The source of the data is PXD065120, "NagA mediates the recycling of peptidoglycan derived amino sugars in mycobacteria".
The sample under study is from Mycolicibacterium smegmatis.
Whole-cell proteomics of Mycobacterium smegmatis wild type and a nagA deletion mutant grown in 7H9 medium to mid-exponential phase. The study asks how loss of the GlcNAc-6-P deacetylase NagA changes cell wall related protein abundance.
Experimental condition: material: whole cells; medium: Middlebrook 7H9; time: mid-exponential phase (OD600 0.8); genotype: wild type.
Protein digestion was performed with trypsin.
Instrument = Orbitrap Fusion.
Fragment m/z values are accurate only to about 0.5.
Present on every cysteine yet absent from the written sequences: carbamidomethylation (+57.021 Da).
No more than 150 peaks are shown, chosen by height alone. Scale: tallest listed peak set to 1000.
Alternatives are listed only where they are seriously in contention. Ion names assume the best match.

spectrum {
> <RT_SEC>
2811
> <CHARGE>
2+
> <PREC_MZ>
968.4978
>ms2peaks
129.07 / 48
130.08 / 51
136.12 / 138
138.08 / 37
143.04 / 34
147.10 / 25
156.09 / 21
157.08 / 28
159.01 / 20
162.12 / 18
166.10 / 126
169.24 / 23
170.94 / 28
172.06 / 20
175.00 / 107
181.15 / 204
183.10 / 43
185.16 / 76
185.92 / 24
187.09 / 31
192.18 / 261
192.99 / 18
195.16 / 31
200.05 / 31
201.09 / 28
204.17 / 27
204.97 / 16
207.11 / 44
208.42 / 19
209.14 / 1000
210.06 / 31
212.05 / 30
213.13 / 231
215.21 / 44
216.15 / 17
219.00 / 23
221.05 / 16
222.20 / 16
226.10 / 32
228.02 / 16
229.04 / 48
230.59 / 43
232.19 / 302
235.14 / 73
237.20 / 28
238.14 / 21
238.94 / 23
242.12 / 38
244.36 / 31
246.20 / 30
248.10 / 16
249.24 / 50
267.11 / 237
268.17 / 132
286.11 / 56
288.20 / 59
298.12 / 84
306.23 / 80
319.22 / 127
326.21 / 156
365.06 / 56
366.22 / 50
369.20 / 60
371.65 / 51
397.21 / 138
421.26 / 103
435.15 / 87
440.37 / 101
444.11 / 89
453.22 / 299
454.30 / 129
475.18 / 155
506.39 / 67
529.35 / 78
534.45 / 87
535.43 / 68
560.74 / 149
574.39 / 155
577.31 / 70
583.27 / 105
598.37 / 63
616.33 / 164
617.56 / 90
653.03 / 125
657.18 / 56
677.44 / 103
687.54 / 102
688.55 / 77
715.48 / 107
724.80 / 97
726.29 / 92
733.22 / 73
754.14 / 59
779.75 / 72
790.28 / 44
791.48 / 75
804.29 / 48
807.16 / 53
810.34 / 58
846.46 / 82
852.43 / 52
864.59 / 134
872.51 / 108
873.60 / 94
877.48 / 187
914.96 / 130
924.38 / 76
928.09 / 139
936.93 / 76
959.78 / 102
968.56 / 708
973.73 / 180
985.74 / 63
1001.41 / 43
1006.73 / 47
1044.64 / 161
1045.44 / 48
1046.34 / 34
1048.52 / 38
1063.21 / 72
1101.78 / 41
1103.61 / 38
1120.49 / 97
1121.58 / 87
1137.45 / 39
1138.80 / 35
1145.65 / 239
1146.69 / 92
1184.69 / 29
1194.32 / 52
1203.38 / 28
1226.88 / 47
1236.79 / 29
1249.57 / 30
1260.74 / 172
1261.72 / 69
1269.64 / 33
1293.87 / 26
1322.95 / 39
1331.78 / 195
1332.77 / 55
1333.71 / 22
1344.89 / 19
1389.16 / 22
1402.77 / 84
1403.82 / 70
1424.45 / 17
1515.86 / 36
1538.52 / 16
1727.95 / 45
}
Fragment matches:
| m/z | ion |
|---|---|
| 232.19 | y2 +GR |
| 319.22 | y3 +S |
| 475.18 | y5 +GV |
| 574.39 | y6 +V |
| 687.54 | y7 +I |
| 872.51 | y9 +GQ |
| 973.73 | y10 +T |
| 1044.64 | y11 +A |
| 1145.65 | y12 +T |
| 1260.74 | y13 +D |
| 1331.78 | y14 +A |
| 1402.77 | y15 +A |
| 1515.86 | y16 +L |
| 1727.95 | y18 +PD |
| 209.14 | b2 +AH |
| 306.23 | b3 +P |
| 421.26 | b4 +D |
| 534.45 | b5 +L |
| 791.48 | b8 +AAD |
| 1121.58 | b12 |
| 1249.57 | b13 +Q |
| 215.21 | y2-NH3 |
| 288.20 | b3-H2O |
| 1103.61 | b12-H2O |
| 181.15 | a2 |
| 506.39 | a5 |
| 577.31 | a6 |
| 864.59 | y18 2+ or a9 |
| 959.78 | parent-H2O 2+ |
| 1045.44 | y11 13C |
| 1146.69 | y12 13C |
| 1261.72 | y13 13C |
| 1332.77 | y14 13C |
| 1403.82 | y15 13C |
Peptide: AHPDLAADTATGQIVGVSGR (secure, 99%)
Modified residues: none
Molecular formula: C81H134N26O29
Mass error: +0.0 ppm
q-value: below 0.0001
Precursor neutral mass: 1934.981 Da
Stretches of unproven order: A1-H2, G16-V17, G19-R20